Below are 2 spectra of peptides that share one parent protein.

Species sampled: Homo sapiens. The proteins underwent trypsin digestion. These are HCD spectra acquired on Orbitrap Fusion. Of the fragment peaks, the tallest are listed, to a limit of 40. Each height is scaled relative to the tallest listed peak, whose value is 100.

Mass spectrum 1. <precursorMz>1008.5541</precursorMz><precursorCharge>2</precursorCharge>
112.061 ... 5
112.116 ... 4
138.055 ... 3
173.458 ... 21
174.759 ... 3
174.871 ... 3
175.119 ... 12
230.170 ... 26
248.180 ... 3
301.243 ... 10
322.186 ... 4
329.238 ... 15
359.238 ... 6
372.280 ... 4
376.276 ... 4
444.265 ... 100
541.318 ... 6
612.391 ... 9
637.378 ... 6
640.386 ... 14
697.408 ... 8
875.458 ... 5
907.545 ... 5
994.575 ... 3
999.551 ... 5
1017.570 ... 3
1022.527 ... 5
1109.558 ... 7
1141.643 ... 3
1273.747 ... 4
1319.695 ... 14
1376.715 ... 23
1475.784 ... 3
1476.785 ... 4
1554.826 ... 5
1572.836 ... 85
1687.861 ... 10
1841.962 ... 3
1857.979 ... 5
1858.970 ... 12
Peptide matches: {"[+229.1629]-VDPVGPLSFSGGVSELAR": "99%"}
Peak assignments:
112.061 ... 5 unassigned
112.116 ... 4 unassigned
138.055 ... 3 unassigned
173.458 ... 21 unassigned
174.759 ... 3 unassigned
174.871 ... 3 unassigned
175.119 ... 12 y1
230.170 ... 26 intact tag
248.180 ... 3 unassigned
301.243 ... 10 a1
322.186 ... 4 unassigned
329.238 ... 15 b1
359.238 ... 6 y3
372.280 ... 4 unassigned
376.276 ... 4 unassigned
444.265 ... 100 b2
541.318 ... 6 b3
612.391 ... 9 a4
637.378 ... 6 unassigned
640.386 ... 14 b4
697.408 ... 8 b5
875.458 ... 5 y9
907.545 ... 5 b7
994.575 ... 3 b8
999.551 ... 5 prec-H2O²⁺
1017.570 ... 3 unassigned
1022.527 ... 5 y10
1109.558 ... 7 y11
1141.643 ... 3 b9
1273.747 ... 4 unassigned
1319.695 ... 14 y13
1376.715 ... 23 y14
1475.784 ... 3 y15
1476.785 ... 4 y15 isotope
1554.826 ... 5 y16-H2O
1572.836 ... 85 y16
1687.861 ... 10 y17
1841.962 ... 3 unassigned
1857.979 ... 5 unassigned
1858.970 ... 12 unassigned

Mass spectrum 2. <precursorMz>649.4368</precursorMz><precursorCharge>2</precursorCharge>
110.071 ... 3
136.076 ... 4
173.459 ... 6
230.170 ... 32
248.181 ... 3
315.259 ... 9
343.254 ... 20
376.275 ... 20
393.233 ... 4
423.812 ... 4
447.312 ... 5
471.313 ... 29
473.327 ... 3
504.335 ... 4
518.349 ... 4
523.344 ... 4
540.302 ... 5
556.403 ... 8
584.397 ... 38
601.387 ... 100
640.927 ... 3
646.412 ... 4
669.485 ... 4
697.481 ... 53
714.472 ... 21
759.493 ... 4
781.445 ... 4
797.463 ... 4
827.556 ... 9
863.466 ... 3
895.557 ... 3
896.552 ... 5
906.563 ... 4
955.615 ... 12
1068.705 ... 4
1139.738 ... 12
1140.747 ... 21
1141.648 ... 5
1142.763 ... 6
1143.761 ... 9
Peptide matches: {"[+229.1629]-LQIIPGAK[+229.1629]": "99%"}
Peak assignments:
110.071 ... 3 unassigned
136.076 ... 4 unassigned
173.459 ... 6 unassigned
230.170 ... 32 intact tag
248.181 ... 3 unassigned
315.259 ... 9 a1
343.254 ... 20 b1
376.275 ... 20 y1
393.233 ... 4 unassigned
423.812 ... 4 unassigned
447.312 ... 5 y2
471.313 ... 29 b2
473.327 ... 3 unassigned
504.335 ... 4 y3
518.349 ... 4 unassigned
523.344 ... 4 unassigned
540.302 ... 5 unassigned
556.403 ... 8 a3
584.397 ... 38 b3
601.387 ... 100 y4
640.927 ... 3 prec-NH3²⁺
646.412 ... 4 unassigned
669.485 ... 4 a4
697.481 ... 53 b4
714.472 ... 21 y5
759.493 ... 4 unassigned
781.445 ... 4 unassigned
797.463 ... 4 unassigned
827.556 ... 9 y6
863.466 ... 3 unassigned
895.557 ... 3 unassigned
896.552 ... 5 unassigned
906.563 ... 4 unassigned
955.615 ... 12 y7
1068.705 ... 4 unassigned
1139.738 ... 12 unassigned
1140.747 ... 21 unassigned
1141.648 ... 5 unassigned
1142.763 ... 6 unassigned
1143.761 ... 9 unassigned
Probable second peptide in the scan: [+229.1629]-YFLQAAK[+229.1629], charge 2, m/z 649.90; its peaks: y3 518.35, b2 540.30, y4 646.41, y5 759.49, b4 781.45, y6 906.56

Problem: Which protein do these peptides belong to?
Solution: DmX-like protein 1 (DMXL1, Q9Y485).